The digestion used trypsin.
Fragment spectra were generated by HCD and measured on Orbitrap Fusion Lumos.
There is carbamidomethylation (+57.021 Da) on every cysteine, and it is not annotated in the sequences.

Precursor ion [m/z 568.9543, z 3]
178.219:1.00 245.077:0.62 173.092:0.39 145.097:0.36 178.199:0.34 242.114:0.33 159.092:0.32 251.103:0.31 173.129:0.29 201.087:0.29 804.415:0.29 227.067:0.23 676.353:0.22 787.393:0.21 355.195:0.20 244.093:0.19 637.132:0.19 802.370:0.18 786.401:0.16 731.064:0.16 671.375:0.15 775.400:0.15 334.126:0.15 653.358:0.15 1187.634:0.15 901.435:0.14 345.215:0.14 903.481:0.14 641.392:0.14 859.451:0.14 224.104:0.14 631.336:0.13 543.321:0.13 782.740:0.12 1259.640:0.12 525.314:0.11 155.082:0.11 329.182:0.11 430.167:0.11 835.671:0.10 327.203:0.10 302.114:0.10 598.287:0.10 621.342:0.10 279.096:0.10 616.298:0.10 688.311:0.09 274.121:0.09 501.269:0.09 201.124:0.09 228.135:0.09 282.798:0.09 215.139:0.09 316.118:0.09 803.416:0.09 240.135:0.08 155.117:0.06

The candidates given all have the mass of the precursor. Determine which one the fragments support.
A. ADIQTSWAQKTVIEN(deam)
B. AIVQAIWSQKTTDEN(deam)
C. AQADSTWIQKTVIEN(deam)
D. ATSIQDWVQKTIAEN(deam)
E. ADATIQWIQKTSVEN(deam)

D
Count of matched b and y ions: 4 for A, 1 for B, 1 for C, 10 for D and 1 for E.

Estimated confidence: 0.90
Fragment ions: 334.126 y3 | 676.353 y6 | 804.415 y7 | 903.481 y8 | 173.092 b2 | 501.269 b5 | 616.298 b6 | 802.370 b7 | 901.435 b8 | 786.401 b14^2 | 245.077 y2-H2O | 316.118 y3-H2O | 787.393 y7-NH3 | 155.082 b2-H2O | 242.114 b3-H2O | 355.195 b4-H2O | 598.287 b6-H2O | 145.097 a2 | 173.129 SI-CO internal | 201.087 AE internal | 201.124 SI internal | 215.139 TI internal | 228.135 VQ internal | 244.093 QD internal | 274.121 DW-CO internal | 302.114 DW internal | 329.182 SIQ internal | 159.092 imm W